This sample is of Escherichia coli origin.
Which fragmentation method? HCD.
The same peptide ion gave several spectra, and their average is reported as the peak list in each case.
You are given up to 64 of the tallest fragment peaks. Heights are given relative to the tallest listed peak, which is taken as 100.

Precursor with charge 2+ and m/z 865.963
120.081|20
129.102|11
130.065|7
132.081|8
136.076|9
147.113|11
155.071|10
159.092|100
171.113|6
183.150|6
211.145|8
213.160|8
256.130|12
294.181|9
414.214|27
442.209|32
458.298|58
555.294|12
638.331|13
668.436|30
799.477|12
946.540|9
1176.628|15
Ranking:
  (+27.99)-LNWLTEFMPLPTIK (almost certain)
Mods: formylation on the N-terminus; Elemental formula: C83H127N17O21S; Theoretical neutral mass: 1729.9113 Da; Share of listed intensity explained: 87%; Backbone bonds with an ion: 8 of 13; Stretches of unproven order: L1-N2, T5-E6, P9-L10, P11-I13
Assigned peaks:
147.11	y1
458.30	y4
668.44	y6
799.48	y7
946.54	y8
1176.63	y10
256.13	b2
442.21	b3
555.29	b4
129.10	y1-H2O
638.33	b5-H2O
414.21	a3
183.15	internal PL-CO
211.15	internal PL
120.08	imm F
159.09	imm W